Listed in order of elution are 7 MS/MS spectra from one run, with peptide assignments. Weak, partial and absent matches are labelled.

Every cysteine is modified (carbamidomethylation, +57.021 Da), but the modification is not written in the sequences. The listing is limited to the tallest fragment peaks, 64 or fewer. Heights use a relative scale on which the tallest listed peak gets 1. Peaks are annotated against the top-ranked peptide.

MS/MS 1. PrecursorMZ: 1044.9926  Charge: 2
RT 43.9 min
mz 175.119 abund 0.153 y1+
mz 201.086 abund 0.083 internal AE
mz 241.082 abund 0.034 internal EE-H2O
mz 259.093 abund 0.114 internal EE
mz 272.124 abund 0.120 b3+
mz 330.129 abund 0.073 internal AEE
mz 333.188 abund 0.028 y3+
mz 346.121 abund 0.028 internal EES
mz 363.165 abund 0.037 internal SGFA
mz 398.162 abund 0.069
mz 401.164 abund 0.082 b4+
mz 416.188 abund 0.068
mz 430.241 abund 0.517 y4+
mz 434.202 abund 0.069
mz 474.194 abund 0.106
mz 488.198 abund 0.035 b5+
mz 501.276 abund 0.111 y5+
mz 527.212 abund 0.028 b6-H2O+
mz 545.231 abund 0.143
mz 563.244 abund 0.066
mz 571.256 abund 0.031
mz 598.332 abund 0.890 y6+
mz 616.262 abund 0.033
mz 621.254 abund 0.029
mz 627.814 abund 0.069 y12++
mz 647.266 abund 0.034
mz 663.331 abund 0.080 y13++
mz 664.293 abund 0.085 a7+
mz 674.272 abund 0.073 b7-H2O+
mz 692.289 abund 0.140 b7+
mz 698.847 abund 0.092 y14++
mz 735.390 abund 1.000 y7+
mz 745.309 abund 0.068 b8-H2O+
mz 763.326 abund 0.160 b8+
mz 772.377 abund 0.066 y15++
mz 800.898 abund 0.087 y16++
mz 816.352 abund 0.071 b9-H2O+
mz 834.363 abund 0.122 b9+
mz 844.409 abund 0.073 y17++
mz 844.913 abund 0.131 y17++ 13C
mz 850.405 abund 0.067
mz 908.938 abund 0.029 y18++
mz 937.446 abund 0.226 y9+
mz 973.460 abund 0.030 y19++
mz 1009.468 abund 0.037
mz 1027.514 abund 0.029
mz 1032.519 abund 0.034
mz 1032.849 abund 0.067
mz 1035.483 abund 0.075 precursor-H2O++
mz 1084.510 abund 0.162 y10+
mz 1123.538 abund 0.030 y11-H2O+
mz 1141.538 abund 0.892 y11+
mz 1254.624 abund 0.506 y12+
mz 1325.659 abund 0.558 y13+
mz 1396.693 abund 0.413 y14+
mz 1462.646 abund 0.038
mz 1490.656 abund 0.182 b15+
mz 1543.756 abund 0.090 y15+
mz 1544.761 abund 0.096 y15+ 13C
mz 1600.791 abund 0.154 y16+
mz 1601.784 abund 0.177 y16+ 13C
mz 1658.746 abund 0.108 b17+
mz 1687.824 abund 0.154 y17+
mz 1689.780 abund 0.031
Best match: AAEESGFAALGFSDHPAPSAR as its M+1 isotope (0.99)
Calculated monoisotopic mass: 2086.9708 Da | Intensity explained: 90% | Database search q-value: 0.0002

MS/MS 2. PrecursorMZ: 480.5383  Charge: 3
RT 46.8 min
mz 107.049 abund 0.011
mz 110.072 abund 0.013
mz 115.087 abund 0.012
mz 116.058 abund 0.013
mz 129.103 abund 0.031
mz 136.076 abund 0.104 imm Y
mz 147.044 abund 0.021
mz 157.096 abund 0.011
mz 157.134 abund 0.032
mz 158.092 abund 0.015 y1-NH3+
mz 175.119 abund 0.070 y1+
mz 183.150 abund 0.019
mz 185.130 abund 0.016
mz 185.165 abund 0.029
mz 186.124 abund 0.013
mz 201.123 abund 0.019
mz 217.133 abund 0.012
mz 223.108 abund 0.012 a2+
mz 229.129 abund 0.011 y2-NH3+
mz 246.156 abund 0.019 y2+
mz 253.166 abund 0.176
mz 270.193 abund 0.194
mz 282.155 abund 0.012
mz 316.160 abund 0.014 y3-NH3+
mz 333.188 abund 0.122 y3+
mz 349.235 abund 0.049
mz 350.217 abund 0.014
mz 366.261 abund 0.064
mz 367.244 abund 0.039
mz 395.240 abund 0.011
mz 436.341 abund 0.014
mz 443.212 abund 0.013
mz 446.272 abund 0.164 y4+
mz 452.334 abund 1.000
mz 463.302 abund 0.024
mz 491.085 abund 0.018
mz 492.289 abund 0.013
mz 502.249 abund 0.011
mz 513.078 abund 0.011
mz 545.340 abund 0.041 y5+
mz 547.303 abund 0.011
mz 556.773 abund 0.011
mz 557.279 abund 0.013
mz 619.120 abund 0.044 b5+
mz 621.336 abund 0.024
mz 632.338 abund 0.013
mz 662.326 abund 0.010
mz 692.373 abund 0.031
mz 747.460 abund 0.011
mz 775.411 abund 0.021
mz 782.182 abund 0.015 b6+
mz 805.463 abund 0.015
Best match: YSGEEYLVLSAR + an iron(III) ion in place of three protons (+52.911 Da) (site open) (0.90)

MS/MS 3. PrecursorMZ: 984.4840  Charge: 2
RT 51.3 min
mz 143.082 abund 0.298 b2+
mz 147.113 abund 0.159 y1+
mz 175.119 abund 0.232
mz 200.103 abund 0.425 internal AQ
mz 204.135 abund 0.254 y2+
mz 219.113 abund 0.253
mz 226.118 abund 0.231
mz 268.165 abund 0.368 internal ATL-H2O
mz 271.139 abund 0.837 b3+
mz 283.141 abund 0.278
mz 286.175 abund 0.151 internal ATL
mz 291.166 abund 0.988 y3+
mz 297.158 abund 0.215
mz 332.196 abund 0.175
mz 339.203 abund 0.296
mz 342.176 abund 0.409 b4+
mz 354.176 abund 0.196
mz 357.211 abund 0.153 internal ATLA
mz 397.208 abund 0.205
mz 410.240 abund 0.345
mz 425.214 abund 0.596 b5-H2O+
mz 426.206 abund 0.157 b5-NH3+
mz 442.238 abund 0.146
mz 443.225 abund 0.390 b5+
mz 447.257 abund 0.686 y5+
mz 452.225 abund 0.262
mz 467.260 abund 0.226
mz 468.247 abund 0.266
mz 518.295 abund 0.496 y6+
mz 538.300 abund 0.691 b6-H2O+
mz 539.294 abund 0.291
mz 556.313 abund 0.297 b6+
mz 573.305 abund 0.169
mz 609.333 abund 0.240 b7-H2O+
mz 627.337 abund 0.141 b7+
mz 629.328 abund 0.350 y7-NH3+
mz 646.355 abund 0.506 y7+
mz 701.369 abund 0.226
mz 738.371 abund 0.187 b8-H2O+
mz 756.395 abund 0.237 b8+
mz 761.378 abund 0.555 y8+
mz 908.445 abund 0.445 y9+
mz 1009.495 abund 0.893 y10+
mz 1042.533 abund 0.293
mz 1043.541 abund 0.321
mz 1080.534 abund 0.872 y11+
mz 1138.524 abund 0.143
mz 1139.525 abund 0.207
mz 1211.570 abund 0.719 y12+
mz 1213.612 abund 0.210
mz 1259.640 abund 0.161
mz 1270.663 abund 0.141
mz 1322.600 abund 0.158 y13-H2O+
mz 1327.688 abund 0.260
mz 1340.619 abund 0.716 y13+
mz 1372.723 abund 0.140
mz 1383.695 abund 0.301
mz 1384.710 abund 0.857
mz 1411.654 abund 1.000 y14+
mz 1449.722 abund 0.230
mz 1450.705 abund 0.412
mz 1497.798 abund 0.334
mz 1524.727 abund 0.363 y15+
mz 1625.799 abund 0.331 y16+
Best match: AAQATLAEMATFDQAGVSGK as its M+1 isotope (0.99)
Calculated monoisotopic mass: 1965.9466 Da | Intensity explained: 65% | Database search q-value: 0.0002

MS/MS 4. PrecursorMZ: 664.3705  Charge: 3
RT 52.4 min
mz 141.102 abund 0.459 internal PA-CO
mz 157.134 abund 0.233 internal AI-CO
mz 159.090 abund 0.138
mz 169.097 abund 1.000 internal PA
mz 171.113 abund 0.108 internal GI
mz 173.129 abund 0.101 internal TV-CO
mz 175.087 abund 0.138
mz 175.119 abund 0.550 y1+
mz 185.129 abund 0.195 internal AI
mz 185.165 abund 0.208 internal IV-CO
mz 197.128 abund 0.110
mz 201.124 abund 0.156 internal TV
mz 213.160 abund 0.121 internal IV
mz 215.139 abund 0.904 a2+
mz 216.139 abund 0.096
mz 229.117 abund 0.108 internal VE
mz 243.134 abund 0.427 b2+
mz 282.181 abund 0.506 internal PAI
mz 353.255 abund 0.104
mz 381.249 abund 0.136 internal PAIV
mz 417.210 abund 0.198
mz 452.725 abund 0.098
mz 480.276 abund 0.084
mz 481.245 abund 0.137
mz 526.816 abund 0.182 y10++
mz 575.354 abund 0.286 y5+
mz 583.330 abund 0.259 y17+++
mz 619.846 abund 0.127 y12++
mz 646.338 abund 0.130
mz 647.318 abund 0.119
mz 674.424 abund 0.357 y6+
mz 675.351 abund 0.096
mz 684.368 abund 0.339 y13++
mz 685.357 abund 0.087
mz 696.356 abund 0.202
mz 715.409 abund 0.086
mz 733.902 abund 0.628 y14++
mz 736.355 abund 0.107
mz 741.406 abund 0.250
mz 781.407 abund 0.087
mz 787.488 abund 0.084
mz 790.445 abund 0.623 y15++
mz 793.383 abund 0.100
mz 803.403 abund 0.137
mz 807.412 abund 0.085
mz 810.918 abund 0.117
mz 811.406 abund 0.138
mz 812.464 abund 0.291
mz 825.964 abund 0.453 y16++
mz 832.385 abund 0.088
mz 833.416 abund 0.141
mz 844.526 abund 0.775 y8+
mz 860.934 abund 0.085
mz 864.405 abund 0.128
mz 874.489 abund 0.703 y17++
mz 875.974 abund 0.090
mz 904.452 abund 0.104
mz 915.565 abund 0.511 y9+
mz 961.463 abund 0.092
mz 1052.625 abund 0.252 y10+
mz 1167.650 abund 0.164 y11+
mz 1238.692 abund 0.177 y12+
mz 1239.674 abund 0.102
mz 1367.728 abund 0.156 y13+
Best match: LEPAIVEADHAGIVSTVLR as its M+1 isotope (0.99)
Calculated monoisotopic mass: 1989.0895 Da | Intensity explained: 73% | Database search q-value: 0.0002

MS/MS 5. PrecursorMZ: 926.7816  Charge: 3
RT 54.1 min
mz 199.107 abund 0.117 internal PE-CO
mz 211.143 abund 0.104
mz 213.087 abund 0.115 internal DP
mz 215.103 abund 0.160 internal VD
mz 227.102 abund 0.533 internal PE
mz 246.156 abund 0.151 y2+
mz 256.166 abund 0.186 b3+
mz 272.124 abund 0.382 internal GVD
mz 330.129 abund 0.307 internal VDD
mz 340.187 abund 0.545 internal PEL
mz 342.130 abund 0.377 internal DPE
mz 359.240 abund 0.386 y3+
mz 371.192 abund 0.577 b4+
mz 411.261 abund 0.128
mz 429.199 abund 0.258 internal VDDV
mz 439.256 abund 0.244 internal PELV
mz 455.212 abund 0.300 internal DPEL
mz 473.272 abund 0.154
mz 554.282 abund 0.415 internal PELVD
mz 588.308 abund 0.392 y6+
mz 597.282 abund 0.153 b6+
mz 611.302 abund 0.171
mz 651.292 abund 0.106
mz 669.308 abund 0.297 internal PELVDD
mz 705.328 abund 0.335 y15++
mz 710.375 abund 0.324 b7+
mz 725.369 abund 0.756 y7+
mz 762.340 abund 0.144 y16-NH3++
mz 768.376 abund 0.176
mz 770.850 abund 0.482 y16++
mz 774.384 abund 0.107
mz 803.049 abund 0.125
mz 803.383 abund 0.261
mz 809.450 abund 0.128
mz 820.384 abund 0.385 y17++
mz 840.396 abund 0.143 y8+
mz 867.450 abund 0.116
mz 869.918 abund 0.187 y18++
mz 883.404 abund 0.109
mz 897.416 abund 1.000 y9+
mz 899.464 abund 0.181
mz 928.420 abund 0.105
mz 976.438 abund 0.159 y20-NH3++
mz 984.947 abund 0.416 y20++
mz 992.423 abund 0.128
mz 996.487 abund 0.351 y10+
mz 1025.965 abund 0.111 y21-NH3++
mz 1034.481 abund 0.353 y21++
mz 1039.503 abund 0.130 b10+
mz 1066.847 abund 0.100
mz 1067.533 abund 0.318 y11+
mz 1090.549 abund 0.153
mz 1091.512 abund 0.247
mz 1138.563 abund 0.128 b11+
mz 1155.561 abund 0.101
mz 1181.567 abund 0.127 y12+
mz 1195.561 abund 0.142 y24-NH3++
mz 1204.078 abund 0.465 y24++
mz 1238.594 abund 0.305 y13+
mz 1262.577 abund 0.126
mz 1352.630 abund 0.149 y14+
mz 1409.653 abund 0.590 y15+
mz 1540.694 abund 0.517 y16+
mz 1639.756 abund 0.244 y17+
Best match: VGVDPELVDDVVMGNGNAVGDHGGDIAR as its M+1 isotope (0.99)
Calculated monoisotopic mass: 2776.3086 Da | Intensity explained: 83% | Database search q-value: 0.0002

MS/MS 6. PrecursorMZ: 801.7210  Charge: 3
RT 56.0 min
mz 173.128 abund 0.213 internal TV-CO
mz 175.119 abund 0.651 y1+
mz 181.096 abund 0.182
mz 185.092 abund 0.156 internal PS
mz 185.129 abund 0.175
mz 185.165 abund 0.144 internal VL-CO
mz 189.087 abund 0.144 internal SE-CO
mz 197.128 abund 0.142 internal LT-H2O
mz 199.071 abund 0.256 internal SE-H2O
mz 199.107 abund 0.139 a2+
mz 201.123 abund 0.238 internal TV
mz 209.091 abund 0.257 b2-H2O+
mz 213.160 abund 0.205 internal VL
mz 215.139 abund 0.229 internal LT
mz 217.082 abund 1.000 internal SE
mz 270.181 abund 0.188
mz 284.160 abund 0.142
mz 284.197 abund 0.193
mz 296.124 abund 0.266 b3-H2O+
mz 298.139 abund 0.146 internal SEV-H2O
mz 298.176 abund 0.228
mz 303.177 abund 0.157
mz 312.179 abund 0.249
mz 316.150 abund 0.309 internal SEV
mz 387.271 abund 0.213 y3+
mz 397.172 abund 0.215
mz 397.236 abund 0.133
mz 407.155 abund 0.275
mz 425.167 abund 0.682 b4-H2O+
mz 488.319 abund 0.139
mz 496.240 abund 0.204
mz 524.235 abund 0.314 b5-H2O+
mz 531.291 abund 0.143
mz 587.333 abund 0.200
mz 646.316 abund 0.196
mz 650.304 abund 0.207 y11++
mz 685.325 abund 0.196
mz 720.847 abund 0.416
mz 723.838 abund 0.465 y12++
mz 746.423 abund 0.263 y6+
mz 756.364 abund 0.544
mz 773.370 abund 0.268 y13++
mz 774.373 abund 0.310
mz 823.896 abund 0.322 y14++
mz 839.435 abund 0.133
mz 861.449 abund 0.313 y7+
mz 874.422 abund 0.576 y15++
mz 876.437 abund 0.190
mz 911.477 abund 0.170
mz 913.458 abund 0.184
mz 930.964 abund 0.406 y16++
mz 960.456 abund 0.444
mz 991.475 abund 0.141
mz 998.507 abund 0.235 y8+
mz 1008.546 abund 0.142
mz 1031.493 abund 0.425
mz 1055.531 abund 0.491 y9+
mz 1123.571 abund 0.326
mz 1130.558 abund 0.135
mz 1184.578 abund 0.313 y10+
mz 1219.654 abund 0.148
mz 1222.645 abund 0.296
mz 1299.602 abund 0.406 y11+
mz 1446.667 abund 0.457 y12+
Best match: EPSEVLTTVFDEGHDEMVLVR as its M+1 isotope (0.99)
Calculated monoisotopic mass: 2401.1471 Da | Intensity explained: 59% | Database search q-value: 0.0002

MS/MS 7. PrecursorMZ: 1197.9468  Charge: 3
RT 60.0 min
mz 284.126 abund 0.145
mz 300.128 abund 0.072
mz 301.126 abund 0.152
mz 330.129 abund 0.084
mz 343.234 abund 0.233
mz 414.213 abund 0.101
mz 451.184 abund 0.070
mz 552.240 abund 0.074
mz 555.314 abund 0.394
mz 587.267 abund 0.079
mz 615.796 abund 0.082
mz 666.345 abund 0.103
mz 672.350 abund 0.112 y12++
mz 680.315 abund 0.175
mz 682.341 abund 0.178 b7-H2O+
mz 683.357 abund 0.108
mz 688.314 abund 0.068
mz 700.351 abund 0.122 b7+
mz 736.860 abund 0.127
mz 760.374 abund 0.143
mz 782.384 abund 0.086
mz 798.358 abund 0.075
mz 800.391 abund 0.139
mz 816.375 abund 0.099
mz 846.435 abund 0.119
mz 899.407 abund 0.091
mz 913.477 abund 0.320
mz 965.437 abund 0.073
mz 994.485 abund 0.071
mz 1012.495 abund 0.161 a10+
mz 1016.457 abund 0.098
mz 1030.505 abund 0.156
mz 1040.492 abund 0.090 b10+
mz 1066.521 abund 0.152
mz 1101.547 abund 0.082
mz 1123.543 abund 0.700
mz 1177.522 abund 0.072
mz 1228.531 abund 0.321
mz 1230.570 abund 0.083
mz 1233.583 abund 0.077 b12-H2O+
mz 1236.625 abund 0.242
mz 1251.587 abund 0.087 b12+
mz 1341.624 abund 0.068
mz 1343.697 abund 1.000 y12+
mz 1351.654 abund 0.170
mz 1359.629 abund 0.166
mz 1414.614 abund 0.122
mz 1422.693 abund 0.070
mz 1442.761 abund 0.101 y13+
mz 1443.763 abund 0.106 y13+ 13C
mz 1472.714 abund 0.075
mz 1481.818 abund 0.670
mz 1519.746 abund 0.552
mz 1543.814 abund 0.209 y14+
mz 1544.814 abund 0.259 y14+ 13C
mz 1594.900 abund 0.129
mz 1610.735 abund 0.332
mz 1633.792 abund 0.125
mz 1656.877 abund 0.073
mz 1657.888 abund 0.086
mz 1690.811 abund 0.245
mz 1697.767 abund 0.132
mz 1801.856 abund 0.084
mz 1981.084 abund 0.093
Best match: TIGIDAEPNEPNPQGVTAQITVPAEEGWLATLTR as its M+3 isotope (0.55)

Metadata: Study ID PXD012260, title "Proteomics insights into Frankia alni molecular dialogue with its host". Sample: Frankia alni ACN14a. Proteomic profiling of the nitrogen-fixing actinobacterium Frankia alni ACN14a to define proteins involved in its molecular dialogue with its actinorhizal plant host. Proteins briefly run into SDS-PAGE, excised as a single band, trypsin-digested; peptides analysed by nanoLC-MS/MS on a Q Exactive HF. Conditions of this sample: strain: ACN14a. Enzyme: trypsin.